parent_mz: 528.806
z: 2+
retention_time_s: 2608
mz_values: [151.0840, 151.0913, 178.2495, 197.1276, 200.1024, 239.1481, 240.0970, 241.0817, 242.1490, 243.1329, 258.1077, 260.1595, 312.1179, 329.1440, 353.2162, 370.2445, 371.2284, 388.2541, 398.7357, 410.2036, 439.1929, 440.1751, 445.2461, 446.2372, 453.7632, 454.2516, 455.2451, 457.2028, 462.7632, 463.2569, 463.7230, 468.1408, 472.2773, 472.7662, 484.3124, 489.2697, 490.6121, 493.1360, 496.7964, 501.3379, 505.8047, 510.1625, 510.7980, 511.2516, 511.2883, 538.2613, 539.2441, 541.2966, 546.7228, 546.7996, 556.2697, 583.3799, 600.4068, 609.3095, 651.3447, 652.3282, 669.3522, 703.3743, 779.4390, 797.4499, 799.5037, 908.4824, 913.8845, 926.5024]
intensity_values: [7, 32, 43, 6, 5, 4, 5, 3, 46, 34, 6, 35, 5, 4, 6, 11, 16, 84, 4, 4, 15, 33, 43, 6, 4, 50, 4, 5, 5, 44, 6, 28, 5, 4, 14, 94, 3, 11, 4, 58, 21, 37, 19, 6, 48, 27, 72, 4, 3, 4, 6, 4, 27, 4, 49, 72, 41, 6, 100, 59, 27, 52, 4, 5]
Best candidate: QEAQVLKQL (confidence 99%)
Modifications: none; Chemical formula: C46H81N13O15; Share of listed intensity explained: 68%; Backbone bonds with an ion: 7 of 8; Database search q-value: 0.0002; Neutral mass: 1055.597 Da; Order taken from the database: Q1-E2
Marked peaks:
y2: 260.1595
y3: 388.2541
y4: 501.3379
y5: 600.4068
y7: 799.5037
b2: 258.1077
b3: 329.1440
b4: 457.2028
b5: 556.2697
b6: 669.3522
b7: 797.4499
b8^2: 463.2569
y2-H2O: 242.1490
y2-NH3: 243.1329
y3-H2O: 370.2445
y3-NH3: 371.2284
y4-NH3: 484.3124
y5-NH3: 583.3799
b2-H2O: 240.0970
b2-NH3: 241.0817
b3-NH3: 312.1179
b4-H2O: 439.1929
b4-NH3: 440.1751
b5-H2O: 538.2613
b5-NH3: 539.2441
b6-H2O: 651.3447
b6-NH3: 652.3282
b7-H2O: 779.4390
b8-NH3: 908.4824
b8-H2O^2: 454.2516
internal-AQ: 200.1024

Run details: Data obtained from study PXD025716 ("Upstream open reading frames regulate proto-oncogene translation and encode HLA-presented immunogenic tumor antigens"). Sample source (organism): Homo sapiens. Conditions of this sample: material: CD34-enriched hematopoietic progenitor cells from mobilized blood; clinical group: benign (no hematological malignancy); extract: HLA class I peptides (W6/32 immunoaffinity); method: nano-LC-MS/MS, Orbitrap Fusion Lumos, CID, positive. Was there a digestion step? No, the peptides were measured without protease treatment. Fragment ions were generated by CID.